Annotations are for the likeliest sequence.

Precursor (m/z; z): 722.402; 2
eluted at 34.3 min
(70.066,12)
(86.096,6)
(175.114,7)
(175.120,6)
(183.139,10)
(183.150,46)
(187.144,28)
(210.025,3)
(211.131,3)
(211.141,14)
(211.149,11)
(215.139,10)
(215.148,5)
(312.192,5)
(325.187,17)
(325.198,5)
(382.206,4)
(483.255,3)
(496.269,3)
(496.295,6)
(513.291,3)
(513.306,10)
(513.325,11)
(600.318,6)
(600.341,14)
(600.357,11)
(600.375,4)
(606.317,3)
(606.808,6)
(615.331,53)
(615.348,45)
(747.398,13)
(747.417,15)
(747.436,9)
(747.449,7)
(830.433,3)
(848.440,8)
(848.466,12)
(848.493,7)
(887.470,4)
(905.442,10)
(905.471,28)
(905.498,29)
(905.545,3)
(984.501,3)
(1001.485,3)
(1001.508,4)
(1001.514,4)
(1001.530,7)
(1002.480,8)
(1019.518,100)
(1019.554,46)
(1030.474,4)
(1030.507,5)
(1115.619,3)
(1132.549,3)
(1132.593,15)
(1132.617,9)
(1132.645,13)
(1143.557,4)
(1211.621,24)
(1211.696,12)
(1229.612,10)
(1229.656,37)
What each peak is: 70.066 -> imm. P, 86.096 -> imm. L/I, 175.120 -> y(1)+, 187.144 -> a(2)+, 215.139 -> b(2)+, 312.192 -> b(3)+, 325.187 -> internal PIN, 382.206 -> internal PING, 483.255 -> internal PINGT, 496.295 -> y(4)-NH3+, 513.306 -> y(4)+, 600.341 -> y(5)+, 615.331 -> y(11)++, 747.417 -> y(6)+, 848.466 -> y(7)+, 887.470 -> y(8)-H2O+, 905.471 -> y(8)+, 1001.514 -> y(9)-H2O+, 1019.518 -> y(9)+, 1132.617 -> y(10)+, 1229.656 -> y(11)+
Possible sequences:
1. TLPINGTFSPLQR, 0.99
Modified residues: none | Elemental formula: C65H106N18O19 | Theoretical neutral mass: 1442.7882 Da | Bonds covered: 9 of 12 | Neutral mass: 1442.789 Da | Order not shown by the fragments: T1-L2, P10-Q12

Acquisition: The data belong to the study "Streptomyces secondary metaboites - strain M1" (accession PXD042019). In terms of species, the sample is from Streptomyces globisporus. Recorded for this sample: strain: M1 (rhizosphere isolate); material: mycelium (intracellular proteins); time: 3 days; extract: tryptic/Lys-C peptides of TCA-precipitated protein. The proteins underwent trypsin digestion. The measurements were made on TripleTOF 5600.